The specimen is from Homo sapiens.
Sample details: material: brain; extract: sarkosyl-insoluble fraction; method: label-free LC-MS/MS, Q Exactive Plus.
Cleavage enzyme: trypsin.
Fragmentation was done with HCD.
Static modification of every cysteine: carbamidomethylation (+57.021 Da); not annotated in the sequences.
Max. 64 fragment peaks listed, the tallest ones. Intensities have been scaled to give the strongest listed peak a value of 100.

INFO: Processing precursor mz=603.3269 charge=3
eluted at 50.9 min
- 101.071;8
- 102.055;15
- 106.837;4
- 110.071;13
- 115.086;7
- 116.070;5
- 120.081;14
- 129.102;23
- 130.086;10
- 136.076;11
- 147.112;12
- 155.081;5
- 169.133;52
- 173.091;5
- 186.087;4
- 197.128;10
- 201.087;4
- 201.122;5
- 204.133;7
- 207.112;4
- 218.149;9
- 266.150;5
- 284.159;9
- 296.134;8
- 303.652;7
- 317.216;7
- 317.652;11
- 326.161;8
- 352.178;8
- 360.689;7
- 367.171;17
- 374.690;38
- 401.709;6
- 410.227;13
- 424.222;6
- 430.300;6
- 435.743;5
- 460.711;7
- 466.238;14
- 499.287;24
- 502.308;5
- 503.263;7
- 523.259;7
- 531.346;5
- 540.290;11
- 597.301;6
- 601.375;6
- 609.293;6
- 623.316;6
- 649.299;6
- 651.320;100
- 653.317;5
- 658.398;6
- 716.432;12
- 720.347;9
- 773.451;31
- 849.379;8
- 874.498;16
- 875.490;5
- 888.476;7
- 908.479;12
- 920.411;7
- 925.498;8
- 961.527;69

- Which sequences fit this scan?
  ASHAVGQPVSTGGQTLVAK - almost certain, 99%

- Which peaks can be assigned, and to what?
  651.320: b7
961.527: y10
169.133: PV-CO internal
374.690: b8^2
773.451: y8
129.102: y1-H2O
367.171: b4
874.498: y9
466.238: b5
110.071: imm(H)
147.112: y1
716.432: y7
317.652: b7-NH3^2
130.086: y1-NH3
197.128: PV internal
218.149: y2
284.159: PVS internal
326.161: b7^2
296.134: b3
101.071: imm(Q)
523.259: b6
317.216: y3
424.222: b9^2
430.300: y4
201.122: y2-NH3
266.150: PVS-H2O internal
531.346: y5
186.087: GQ internal

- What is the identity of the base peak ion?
  The signal at m/z 651.320 corresponds to b7, namely the first 7 residues (ASHAVGQ), charge 1+.